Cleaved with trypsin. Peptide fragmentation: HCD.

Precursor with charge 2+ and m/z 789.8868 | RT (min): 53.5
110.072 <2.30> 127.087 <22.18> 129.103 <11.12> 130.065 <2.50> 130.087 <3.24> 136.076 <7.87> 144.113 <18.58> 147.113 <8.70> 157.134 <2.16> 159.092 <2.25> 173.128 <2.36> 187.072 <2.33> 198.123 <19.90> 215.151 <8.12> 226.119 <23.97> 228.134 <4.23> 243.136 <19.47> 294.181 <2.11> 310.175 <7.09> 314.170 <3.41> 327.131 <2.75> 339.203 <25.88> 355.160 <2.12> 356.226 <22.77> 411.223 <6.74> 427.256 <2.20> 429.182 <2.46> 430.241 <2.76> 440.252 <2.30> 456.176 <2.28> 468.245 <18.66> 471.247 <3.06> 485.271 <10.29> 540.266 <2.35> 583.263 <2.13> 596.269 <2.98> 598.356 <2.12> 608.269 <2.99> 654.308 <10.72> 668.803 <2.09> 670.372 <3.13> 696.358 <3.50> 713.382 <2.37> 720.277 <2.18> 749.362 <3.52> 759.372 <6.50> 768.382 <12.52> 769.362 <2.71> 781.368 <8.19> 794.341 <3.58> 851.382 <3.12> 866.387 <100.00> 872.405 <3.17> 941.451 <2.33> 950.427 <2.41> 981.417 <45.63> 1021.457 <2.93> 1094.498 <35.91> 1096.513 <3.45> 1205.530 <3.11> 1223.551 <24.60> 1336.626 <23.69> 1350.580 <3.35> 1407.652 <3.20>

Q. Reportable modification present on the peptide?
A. Yes, it has carbamylation on the N-terminus.

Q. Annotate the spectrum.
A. 147.113 (y1), 310.175 (y2), 411.223 (y3), 540.266 (y4), 654.308 (y5), 866.387 (y7), 981.417 (y8), 1094.498 (y9), 1223.551 (y10), 1336.626 (y11), 1407.652 (y12), 356.226 (b3), 485.271 (b4), 598.356 (b5), 713.382 (b6), 129.103 (y1-H2O), 130.087 (y1-NH3), 1205.530 (y10-H2O), 226.119 (b2-NH3), 339.203 (b3-NH3), 468.245 (b4-NH3), 696.358 (b6-NH3), 144.113 (a1), 215.151 (a2), 781.368 (precursor-NH3^2+), 243.136 (int. LE), 314.170 (int. ALE), 327.131 (int. PDN), 427.256 (int. ALEL), 471.247 (int. LELD), 136.076 (imm. Y)

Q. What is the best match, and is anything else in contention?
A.
#1 [+43.0058]-KALELDPDNETYK [0.98]

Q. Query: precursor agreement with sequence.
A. Calculated m/z: 789.8859; error: +1.1 ppm.

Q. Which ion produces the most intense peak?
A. m/z 866.387: y7, the last 7 residues (PDNETYK), charge 1+.

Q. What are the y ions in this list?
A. y1, y2, y3, y4, y5, y7, y8, y9, y10, y11 and y12.